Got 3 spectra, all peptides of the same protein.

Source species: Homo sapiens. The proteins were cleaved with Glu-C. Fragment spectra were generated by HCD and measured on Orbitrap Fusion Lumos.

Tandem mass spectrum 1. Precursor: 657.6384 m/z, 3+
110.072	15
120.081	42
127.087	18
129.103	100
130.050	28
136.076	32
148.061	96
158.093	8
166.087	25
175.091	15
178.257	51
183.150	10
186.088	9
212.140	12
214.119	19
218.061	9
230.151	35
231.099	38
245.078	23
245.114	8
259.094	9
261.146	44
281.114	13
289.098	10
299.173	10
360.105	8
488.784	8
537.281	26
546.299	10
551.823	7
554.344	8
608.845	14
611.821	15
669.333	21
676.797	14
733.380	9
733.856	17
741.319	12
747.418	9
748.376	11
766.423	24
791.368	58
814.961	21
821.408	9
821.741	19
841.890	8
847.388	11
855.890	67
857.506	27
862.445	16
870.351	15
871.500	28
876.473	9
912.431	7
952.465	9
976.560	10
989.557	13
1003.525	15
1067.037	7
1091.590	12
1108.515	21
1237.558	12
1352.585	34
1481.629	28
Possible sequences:
1. TKPARPDPIDMDEDELE (confident)
Fragment assignments: 148.061 [y1 +E], 261.146 [y2 +L], 230.151 [b2 +TK], 554.344 [b5 +PAR], 766.423 [b7 +PD], 976.560 [b9 +PI], 488.784 [b9^2], 1091.590 [b10 +D], 546.299 [b10^2], 611.821 [b11^2 +M], 669.333 [b12^2 +D], 733.856 [b13^2 +E], 791.368 [b14^2 +D], 855.890 [b15^2 +E], 912.431 [b16^2 +L], 130.050 [y1-H2O], 212.140 [b2-H2O], 360.105 [internal-DED], 537.281 [internal-PARPD]

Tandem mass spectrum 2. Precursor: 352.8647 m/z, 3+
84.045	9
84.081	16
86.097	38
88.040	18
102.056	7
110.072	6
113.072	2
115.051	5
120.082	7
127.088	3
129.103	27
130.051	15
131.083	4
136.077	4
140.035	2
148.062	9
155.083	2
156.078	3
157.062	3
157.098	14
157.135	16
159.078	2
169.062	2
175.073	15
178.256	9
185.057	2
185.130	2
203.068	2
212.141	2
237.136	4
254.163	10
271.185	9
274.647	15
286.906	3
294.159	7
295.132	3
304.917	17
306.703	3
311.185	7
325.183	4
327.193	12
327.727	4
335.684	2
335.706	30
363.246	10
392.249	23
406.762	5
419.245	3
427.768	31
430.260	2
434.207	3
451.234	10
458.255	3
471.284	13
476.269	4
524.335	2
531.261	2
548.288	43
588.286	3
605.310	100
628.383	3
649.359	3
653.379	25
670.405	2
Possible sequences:
1. DSAIPRRLE (confident)
Fragment assignments: 148.062 [y1 +E], 670.405 [y5], 335.706 [y5^2], 392.249 [y6^2 +I], 427.768 [y7^2 +A], 471.284 [y8^2 +S], 203.068 [b2 +DS], 130.051 [y1-H2O], 653.379 [y5-NH3], 327.193 [y5-NH3^2], 185.057 [b2-H2O], 88.040 [a1], 175.073 [a2], 84.045 [Imm-E-H2O], 86.097 [Imm-L/I], 102.056 [Imm-E]

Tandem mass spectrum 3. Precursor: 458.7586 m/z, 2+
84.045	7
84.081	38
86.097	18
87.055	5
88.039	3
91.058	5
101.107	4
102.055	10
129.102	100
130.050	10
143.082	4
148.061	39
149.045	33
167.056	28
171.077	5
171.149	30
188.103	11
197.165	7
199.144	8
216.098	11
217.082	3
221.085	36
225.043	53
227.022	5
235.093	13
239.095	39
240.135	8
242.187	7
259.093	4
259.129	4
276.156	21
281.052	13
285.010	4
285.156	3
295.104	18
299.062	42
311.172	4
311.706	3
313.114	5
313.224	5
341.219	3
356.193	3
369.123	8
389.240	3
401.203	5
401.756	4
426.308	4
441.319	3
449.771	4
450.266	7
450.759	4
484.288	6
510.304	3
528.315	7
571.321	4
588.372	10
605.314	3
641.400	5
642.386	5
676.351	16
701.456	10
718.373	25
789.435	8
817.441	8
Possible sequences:
1. VVKVGQASE (confident)
Fragment assignments: 148.061 [y1 +E], 235.093 [y2 +S], 718.373 [y7], 817.441 [y8 +V], 199.144 [b2 +VV], 426.308 [b4 +KV], 130.050 [y1-H2O], 217.082 [y2-H2O], 171.149 [a2], 84.045 [Imm-E-H2O], 84.081 [Imm-K-NH3], 101.107 [Imm-K], 102.055 [Imm-E]

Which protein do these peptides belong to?
Cell division cycle 5-like protein (CDC5L, Q99459).

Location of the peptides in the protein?
TKPARPDPIDMDEDELE (134-150), VVKVGQASE (310-318), DSAIPRRLE (760-768).

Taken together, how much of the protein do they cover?
The protein has 802 residues and they cover 35 of them (4%).